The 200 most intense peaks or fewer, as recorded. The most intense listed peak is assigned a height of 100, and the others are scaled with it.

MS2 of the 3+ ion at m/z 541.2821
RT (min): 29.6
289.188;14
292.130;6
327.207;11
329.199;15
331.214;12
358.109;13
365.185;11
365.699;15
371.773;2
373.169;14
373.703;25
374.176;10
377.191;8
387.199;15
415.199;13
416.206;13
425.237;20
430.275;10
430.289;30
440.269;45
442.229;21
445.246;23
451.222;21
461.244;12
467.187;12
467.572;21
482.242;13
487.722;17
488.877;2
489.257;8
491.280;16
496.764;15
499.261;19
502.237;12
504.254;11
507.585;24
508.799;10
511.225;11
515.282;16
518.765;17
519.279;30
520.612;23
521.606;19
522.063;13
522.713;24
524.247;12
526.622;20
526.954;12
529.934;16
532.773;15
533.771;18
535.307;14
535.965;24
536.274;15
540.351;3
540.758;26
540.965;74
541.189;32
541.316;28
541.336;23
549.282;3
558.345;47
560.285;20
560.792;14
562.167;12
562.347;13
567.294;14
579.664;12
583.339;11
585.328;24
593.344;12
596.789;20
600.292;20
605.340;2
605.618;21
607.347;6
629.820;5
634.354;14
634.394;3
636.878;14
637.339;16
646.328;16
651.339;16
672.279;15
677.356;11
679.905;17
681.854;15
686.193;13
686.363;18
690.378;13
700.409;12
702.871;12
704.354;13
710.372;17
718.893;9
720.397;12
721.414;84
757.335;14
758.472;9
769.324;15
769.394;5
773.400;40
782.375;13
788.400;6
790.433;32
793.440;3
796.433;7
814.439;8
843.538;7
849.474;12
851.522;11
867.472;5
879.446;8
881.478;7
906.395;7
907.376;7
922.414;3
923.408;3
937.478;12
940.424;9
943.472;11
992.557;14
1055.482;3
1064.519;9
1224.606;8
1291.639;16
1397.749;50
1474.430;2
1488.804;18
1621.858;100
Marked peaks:
ion	m/z
y3	331.214
b6++	387.199
y7++	425.237
y4	430.275
b7-H2O++	442.229
b7++	451.222
b4	489.257
b8-NH3++	524.247
y5	558.345
y9++	567.294
b9++	596.789
b10++	646.328
y11-NH3++	710.372
y11++	718.893
y6	721.414
b6	773.400
y7	849.474
b8	1064.519
b10	1291.639
parent	1621.858
First choice: [Carbamidomethyl]-GAFRFHQYQVVGR (prob. 35%); anything else (prob. 65%)
Neutral mass: 1620.824 Da

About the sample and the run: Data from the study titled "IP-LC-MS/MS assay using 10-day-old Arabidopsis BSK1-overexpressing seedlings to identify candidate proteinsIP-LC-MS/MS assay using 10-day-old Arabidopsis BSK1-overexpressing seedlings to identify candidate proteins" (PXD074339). The sample was obtained from Arabidopsis thaliana. Proteins were subjected to digestion with trypsin. MS2 spectra: CID, acquired on timsTOF Pro.